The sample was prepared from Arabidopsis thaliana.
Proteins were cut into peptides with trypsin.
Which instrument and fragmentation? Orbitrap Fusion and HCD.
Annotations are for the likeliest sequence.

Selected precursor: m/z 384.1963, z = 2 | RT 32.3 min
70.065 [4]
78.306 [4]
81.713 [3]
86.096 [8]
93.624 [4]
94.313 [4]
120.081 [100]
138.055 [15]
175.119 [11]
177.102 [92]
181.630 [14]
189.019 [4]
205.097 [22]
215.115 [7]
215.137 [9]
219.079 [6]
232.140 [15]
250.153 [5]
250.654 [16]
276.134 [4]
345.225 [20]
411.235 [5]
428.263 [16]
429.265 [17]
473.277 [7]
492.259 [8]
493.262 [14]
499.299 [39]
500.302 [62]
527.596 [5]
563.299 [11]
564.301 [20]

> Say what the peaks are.
- 175.119: y1 +R
- 232.140: y2 +G
- 345.225: y3 +I
- 492.259: y4 +M[Oxidation]
- 563.299: y5 +A
- 205.097: b2 +GF
- 276.134: b3 +A
- 215.115: y2-NH3
- 428.263: y4-CH4SO
- 499.299: y5-CH4SO
- 177.102: a2
- 219.079: internal AM[Oxidation]
- 86.096: imm L/I
- 120.081: imm F

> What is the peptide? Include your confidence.
1. GFAM[Oxidation]IGR - 99%